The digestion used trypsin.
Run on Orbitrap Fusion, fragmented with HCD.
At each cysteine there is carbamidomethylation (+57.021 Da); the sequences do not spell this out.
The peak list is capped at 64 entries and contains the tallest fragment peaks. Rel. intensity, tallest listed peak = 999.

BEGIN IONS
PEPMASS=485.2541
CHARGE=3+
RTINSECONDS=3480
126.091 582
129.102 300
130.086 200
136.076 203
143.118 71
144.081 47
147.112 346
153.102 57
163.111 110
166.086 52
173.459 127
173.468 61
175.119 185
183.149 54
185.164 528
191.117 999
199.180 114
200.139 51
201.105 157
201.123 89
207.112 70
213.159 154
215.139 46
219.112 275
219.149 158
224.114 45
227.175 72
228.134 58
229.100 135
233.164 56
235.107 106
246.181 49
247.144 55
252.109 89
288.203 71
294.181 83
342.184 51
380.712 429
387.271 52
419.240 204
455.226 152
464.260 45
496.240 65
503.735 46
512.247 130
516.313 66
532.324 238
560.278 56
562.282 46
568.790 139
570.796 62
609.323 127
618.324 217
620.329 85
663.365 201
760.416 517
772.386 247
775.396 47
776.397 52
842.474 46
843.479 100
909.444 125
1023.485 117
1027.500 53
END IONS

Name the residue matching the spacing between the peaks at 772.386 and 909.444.
Measured gap 137.058 versus residue mass 137.059: a match to histidine (H).

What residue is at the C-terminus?
Lysine (K).

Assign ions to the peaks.
- y1 +K, 147.112
- y2 +F, 294.181
- y4 +DS, 496.240
- y5 +L, 609.323
- y6 +Y, 772.386
- y7 +H, 909.444
- y7^2+, 455.226
- y8 +N, 1023.485
- y8^2+, 512.247
- y9^2+ +L, 568.790
- y10^2+ +V, 618.324
- b2 +AF, 219.112
- y1-18, 129.102
- y1-17, 130.086
- y8-17^2+, 503.735
- y9-17^2+, 560.278
- a2, 191.117
- int. VLNH, 464.260
- immonium Y, 136.076

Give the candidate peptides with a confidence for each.
1. AFVLNHYLDSFK (near certain, 99%)